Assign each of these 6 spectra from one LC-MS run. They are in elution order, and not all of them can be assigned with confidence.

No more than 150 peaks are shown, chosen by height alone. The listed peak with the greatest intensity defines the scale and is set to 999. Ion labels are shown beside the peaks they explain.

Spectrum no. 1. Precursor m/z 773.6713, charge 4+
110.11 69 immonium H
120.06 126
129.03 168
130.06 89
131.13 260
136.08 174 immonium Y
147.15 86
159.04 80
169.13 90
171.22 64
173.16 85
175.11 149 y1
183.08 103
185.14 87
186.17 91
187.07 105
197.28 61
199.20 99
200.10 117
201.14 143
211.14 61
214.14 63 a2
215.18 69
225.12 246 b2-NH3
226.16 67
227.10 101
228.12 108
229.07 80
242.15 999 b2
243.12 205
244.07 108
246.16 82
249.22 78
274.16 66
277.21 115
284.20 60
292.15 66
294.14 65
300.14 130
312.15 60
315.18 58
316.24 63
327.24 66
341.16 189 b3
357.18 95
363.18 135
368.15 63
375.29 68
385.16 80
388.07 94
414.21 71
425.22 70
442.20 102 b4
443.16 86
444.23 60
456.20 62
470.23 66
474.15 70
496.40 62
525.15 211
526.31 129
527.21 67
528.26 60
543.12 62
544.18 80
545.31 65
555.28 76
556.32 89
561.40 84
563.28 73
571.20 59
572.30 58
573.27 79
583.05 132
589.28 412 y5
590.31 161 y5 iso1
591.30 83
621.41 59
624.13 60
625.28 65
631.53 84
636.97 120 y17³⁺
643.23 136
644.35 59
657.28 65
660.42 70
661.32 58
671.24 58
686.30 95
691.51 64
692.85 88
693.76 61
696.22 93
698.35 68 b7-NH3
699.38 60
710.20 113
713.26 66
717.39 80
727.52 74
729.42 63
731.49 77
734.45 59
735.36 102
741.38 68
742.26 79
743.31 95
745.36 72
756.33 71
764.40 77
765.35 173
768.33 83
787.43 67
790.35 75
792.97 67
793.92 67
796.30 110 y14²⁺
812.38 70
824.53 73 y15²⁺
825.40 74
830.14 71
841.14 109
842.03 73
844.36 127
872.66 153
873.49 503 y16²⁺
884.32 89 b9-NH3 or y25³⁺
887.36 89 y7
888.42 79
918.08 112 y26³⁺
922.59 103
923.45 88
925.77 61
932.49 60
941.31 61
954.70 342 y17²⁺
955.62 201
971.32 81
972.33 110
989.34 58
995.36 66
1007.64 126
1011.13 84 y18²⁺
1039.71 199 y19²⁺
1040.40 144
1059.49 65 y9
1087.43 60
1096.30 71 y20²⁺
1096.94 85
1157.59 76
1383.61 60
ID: IQVTGSEGELGIYPGHAPLLTAIK[Carbamidomethyl]PGM[Oxidation]IR
Conf.: tentative, 55%
Other contenders: something else - tentative, 45%

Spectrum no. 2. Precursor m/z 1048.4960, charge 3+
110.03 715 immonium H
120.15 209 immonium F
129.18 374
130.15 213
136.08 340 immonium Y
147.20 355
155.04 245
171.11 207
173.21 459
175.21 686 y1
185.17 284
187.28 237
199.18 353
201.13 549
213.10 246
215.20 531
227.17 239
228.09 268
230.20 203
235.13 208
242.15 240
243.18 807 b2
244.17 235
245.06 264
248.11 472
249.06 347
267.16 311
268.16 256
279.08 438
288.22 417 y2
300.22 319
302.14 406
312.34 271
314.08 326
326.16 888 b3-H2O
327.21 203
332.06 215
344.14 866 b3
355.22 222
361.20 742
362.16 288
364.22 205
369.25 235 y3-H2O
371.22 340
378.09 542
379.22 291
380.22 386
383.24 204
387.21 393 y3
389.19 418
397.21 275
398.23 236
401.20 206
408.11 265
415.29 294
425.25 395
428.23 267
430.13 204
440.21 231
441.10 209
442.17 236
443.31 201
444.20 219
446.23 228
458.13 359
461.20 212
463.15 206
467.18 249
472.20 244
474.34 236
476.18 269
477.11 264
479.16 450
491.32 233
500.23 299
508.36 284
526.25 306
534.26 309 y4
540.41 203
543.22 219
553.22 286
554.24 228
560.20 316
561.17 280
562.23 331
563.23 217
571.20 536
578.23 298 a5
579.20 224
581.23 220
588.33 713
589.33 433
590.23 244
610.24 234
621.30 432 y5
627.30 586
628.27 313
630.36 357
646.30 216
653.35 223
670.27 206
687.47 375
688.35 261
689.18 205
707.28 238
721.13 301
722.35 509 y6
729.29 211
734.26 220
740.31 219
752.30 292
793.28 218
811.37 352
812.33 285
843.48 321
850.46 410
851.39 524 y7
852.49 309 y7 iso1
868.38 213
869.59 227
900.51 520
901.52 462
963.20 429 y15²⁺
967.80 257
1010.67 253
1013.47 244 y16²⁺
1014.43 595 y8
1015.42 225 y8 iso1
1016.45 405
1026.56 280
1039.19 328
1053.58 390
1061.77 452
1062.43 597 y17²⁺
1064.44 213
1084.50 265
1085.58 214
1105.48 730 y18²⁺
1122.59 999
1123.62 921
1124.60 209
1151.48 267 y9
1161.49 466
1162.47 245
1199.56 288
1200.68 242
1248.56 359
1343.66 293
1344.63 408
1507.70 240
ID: IETVYDVISPTWDNDENHYETSFVIR as its M+1 isotope
Conf.: firm, 99%
Matched intensity: 22%
Stretches of unproven order: I1-E2, V4-I8, W12-N17

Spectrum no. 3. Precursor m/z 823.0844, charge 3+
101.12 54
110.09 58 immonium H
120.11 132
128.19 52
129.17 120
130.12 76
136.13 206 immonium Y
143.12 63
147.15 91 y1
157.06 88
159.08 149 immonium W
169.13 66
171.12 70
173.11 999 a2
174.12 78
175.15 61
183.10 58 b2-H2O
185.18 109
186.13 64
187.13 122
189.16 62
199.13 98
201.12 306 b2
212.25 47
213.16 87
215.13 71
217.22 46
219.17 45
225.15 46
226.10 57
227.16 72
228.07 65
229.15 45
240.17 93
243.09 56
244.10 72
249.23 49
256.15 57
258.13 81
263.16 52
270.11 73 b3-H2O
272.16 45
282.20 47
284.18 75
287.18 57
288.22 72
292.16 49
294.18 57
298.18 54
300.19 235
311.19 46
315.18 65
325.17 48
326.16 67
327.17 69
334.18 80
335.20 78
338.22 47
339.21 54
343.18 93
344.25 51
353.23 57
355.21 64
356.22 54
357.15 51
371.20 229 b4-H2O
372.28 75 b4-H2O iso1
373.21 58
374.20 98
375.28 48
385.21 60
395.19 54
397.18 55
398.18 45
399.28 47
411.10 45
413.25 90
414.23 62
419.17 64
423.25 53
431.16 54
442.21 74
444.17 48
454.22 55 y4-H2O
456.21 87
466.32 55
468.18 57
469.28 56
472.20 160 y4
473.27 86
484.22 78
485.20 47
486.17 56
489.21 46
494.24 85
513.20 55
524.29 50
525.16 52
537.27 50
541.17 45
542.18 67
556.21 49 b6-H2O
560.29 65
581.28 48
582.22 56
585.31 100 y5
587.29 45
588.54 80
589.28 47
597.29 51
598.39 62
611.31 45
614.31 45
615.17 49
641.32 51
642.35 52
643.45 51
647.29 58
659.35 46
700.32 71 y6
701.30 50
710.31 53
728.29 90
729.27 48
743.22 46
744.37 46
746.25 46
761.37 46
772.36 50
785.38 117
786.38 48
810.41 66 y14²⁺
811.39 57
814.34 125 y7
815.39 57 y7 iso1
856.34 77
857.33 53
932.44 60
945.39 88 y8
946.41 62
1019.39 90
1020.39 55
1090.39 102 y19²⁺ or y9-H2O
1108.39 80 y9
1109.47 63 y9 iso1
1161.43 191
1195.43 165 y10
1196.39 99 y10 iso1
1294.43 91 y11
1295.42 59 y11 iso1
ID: TVSTGQWSVLLVSYMNDIHSTK as its M+1 isotope
Conf.: firm, 99%
Matched intensity: 31%
Stretches of unproven order: T1-V2, S3-S8, V9-L11, H19-T21

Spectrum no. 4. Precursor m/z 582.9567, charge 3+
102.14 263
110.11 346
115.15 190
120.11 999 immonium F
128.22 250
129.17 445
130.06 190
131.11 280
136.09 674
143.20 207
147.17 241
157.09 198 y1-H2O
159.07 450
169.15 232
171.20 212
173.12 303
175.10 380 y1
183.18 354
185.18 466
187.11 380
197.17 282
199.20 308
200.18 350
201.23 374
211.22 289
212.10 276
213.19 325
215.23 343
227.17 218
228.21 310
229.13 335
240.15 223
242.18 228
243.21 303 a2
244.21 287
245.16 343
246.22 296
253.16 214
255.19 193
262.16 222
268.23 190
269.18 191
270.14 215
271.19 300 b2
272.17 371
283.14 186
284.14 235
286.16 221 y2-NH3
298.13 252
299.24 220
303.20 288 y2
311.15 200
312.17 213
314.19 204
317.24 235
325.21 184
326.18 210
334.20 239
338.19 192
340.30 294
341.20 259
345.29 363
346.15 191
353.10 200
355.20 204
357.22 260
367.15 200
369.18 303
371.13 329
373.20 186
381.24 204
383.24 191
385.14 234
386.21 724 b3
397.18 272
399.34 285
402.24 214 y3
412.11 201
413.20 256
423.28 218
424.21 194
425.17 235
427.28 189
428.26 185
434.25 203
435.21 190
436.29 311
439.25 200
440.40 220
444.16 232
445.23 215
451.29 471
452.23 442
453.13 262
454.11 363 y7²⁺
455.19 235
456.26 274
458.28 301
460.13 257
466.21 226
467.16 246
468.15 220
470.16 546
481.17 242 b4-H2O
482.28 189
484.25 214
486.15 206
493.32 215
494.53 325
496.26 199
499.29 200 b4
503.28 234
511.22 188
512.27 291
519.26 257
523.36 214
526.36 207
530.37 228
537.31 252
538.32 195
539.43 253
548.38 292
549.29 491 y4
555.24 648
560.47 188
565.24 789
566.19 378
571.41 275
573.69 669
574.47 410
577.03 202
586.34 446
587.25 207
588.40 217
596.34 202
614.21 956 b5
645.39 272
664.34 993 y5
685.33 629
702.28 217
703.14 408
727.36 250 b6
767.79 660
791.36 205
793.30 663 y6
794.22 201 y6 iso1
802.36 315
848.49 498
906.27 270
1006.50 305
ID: [Acetyl]-IDDIDLNLEDFVQR
Conf.: fair, 80%
Other contenders: something else - speculative, 20%

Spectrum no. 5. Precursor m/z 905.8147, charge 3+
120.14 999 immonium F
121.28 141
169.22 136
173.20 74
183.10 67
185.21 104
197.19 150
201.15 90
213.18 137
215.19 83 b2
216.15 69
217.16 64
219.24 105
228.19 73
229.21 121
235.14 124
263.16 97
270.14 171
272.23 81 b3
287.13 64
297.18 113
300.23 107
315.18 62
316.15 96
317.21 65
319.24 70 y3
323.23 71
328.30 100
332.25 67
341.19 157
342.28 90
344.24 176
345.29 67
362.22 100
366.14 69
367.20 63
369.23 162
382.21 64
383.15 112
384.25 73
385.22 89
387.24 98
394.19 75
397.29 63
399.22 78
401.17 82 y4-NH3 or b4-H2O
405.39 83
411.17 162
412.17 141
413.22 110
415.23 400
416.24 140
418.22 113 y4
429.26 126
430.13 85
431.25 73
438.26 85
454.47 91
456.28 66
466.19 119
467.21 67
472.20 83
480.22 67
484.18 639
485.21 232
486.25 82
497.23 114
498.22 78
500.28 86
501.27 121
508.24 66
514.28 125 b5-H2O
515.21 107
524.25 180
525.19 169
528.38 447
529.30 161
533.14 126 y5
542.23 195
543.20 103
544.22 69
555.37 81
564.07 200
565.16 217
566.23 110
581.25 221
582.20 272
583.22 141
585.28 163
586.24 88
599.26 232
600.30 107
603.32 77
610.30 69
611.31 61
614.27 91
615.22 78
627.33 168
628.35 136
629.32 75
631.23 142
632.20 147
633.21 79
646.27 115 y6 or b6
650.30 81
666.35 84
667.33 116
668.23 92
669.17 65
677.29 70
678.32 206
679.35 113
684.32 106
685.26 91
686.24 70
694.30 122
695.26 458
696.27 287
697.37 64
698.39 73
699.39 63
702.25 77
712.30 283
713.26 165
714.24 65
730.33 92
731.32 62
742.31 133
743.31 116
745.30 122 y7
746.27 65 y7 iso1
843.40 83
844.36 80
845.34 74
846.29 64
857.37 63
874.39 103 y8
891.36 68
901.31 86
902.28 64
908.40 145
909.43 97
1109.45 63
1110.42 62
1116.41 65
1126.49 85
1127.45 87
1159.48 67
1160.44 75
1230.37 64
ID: LTGFLNNITLGELVNNQEVLDVSGR
Conf.: speculative, 35%
Other contenders: ALALGGSIELMAFYFGLSSVDVAARR as its M+1 isotope - speculative, 25%; something else - tentative, 40%

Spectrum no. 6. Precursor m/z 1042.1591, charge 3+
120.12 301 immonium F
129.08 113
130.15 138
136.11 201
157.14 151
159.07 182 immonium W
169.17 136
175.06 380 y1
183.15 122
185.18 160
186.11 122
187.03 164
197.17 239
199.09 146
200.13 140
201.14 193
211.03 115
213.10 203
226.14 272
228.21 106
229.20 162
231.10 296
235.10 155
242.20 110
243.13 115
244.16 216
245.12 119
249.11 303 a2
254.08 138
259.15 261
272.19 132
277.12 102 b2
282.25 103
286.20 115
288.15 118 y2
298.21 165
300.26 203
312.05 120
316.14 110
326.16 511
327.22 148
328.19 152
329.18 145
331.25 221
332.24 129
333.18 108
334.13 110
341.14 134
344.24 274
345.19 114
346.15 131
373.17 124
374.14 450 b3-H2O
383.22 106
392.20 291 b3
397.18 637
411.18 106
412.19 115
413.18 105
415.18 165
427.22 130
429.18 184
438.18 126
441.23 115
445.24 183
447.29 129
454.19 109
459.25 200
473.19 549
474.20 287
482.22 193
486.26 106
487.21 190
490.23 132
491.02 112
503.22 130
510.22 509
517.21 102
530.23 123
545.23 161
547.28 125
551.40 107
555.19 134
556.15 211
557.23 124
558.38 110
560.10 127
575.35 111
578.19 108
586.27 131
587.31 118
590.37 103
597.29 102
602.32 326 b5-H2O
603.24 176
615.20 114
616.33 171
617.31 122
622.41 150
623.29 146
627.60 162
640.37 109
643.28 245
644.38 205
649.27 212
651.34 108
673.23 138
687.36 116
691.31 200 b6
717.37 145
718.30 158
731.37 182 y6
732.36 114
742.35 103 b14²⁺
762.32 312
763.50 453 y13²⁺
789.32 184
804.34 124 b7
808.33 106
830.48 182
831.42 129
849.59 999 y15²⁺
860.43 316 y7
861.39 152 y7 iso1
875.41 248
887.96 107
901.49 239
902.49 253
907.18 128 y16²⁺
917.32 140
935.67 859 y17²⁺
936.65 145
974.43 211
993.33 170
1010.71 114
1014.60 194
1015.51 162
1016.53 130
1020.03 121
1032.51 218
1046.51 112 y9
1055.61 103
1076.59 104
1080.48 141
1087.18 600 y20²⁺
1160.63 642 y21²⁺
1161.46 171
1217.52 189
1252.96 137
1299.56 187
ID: EFDLDAIFSTDGDGDRPLIADEAGEWLR as its M+1 isotope
Conf.: firm, 99%
Matched intensity: 26%
Stretches of unproven order: E1-F2, L4-A6, S9-D11, R16-I19, A20-D21, A23-W26

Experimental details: This sample is of Salmonella phage SPN3US origin. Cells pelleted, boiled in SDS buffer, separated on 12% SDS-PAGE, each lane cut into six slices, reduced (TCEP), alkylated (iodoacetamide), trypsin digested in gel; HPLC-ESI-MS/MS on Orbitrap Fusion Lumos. Experimental condition: material: cells; medium: M9CA medium with glucose. Digestion protease: trypsin. The mass spectrometer was Orbitrap Fusion Lumos. Fragment tolerance: 0.5 m/z.